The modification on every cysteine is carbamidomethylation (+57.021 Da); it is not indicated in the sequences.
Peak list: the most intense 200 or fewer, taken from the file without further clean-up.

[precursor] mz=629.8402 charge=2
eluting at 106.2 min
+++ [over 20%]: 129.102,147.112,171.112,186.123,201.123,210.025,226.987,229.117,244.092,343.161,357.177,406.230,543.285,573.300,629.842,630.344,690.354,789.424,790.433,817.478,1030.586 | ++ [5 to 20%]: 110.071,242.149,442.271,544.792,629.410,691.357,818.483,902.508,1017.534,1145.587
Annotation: 110.071 H immonium, 129.102 y1-H2O, 147.112 y1, 171.112 b2, 201.123 internal DI-CO, 229.117 internal DI, 242.149 b3, 244.092 internal GAD, 357.177 b4, 406.230 y4, 543.285 y5, 544.792 y10^2+, 573.300 y11^2+, 629.842 precursor^2+, 630.344 precursor^2+ 13C, 690.354 y6, 691.357 y6 13C, 789.424 y7, 790.433 y7 13C, 902.508 y8, 1017.534 y9, 1145.587 y11
Call: LGADIVFHSATK - confident, 99%
Mods: none
Molecular formula: C57H91N15O17
Calculated mass: 1257.6717 Da
Bond coverage: 9 of 11
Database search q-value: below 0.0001
From protein: O-succinylhomoserine sulfhydrylase (metZ, Q88LD4)
Protein positions: 208-219

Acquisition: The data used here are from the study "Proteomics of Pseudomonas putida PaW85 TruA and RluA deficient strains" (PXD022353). Organism: Pseudomonas putida KT2440. Sample conditions: strain: PaW85 (KT2440 isogenic); material: whole cells; genotype: wild type; medium: M9 glucose + casamino acids; time: mid-log phase. The digestion used trypsin. Instrument for these spectra: LTQ Orbitrap XL.